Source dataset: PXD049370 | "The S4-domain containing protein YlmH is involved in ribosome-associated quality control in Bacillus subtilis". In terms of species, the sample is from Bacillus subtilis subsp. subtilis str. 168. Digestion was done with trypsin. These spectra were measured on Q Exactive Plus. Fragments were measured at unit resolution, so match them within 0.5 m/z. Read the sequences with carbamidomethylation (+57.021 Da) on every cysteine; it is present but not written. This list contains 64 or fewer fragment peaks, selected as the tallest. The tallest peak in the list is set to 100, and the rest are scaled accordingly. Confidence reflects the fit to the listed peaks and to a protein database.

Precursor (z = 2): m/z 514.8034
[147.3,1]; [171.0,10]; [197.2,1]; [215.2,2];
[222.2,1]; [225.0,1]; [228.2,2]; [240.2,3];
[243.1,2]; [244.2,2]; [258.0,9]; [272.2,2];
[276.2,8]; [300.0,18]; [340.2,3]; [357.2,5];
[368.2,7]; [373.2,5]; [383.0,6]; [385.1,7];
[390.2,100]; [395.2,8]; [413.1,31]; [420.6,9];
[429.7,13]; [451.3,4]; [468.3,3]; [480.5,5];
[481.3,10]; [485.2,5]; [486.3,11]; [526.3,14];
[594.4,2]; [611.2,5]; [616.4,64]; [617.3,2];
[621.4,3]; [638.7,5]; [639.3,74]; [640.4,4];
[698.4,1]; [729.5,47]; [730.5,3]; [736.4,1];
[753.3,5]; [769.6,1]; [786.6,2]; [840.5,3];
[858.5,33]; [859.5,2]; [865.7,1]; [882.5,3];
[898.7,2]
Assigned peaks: 276.2 [y2 +EK]; 390.2 [y3 +N]; 616.4 [y5 +LI]; 729.5 [y6 +I]; 858.5 [y7 +E]; 429.7 [y7(2+)]; 171.0 [b2 +GL]; 300.0 [b3 +E]; 413.1 [b4 +I]; 526.3 [b5 +L]; 639.3 [b6 +I]; 753.3 [b7 +N]; 882.5 [b8 +E]; 258.0 [y2-H2O]; 373.2 [y3-NH3]; 485.2 [y4-H2O]; 840.5 [y7-H2O]; 420.6 [y7-H2O(2+)]; 395.2 [b4-H2O]; 621.4 [b6-H2O]; 486.3 [y8(2+) or y4-NH3]; 617.3 [y5 13C]; 640.4 [b6 13C]; 730.5 [y6 13C]; 859.5 [y7 13C]
Peptide candidates:
  GLEILINEK: 99%
PTMs: none
Calculated mass: 1027.5914 Da
Error: +0.9 ppm
Explained intensity: 85%
Source protein: Uncharacterized RNA pseudouridine synthase YhcT (yhcT, P54604)
Protein positions: 7-15
Taxon: Bacillus subtilis